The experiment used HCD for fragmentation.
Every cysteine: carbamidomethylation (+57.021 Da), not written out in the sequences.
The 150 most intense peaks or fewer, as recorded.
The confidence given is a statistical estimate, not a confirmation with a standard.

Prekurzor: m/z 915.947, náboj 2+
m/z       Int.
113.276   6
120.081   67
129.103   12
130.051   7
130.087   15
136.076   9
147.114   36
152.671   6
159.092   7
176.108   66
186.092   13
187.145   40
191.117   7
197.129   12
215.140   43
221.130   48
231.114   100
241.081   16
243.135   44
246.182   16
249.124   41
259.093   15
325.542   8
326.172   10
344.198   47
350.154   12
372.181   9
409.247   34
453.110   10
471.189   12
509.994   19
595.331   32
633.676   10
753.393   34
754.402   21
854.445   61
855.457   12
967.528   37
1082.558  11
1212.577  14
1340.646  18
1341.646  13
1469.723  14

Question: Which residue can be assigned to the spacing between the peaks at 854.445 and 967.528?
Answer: They sit 113.083 apart, and that matches leucine or isoleucine (L/I) (residue mass 113.084).

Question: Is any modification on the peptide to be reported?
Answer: No reportable modification.

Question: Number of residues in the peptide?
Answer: 15 residues in total.

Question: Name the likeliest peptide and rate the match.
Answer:
- FTLEEEDITGTWYVK, firm

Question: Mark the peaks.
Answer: 120.081: F immonium, 129.103: y1-H2O, 130.087: y1-NH3, 136.076: Y immonium, 147.114: y1, 159.092: W immonium, 187.145: int(TL-CO), 197.129: int(TL-H2O), 215.140: int(TL), 221.130: a2, 231.114: b2-H2O, 241.081: int(EE-H2O), 243.135: int(LE), 246.182: y2, 249.124: b2, 259.093: int(EE), 344.198: b3-H2O, 350.154: int(WY), 372.181: int(LEE), 409.247: y3, 595.331: y4, 753.393: y6, 754.402: y6 isotope, 854.445: y7, 967.528: y8, 1082.558: y9, 1340.646: y11, 1341.646: y11 isotope

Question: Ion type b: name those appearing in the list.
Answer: b2.

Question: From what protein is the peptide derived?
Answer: Odorant-binding protein 2a (OBP2A, Q9NY56), residues 18 to 32; the same sequence is also encoded elsewhere (other genes: 1).

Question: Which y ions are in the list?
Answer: y1, y2, y3, y4, y6, y7, y8, y9 and y11.